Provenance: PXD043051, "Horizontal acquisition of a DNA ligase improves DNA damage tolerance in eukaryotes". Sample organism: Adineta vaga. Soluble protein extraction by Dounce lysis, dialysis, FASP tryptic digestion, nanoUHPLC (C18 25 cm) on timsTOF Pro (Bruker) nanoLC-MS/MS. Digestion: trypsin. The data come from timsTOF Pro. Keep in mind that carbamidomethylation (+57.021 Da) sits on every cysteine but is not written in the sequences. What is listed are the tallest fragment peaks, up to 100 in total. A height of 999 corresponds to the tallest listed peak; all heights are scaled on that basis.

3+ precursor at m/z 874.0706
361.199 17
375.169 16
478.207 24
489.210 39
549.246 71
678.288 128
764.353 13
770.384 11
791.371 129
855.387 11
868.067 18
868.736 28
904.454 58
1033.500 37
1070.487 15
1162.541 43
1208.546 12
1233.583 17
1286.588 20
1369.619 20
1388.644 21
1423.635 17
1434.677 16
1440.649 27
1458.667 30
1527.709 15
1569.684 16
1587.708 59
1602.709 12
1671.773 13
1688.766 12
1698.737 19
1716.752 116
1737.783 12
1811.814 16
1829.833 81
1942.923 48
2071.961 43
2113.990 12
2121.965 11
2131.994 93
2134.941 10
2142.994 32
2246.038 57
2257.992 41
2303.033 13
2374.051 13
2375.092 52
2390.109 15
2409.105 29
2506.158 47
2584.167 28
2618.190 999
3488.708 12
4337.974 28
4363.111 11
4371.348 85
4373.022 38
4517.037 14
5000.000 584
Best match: NPYNPIAHYDTTAEEILEACNGK
Estimated confidence: 0.50
Also possible: NPYNPIAHYDTTAEEIIEACNGK, probability 0.50
Mass alone cannot separate the I and L versions.
Observed mass: 2619.190 Da
Identified fragments, assuming the first:
478.207 y4
549.246 y5
678.288 y6
791.371 y7
904.454 y8
1033.500 y9
1162.541 y10
1233.583 y11
2131.994 y19
2246.038 y20
2409.105 y21
2506.158 y22
375.169 b3
489.210 b4
770.384 b7
1286.588 b11
1458.667 b13
1587.708 b14
1716.752 b15
1829.833 b16
1942.923 b17
2071.961 b18
2142.994 b19
2303.033 b20
2113.990 y19-H2O
1369.619 b12-H2O
1440.649 b13-H2O
1698.737 b15-H2O
1811.814 b16-H2O
1688.766 a15
868.067 precursor-H2O^3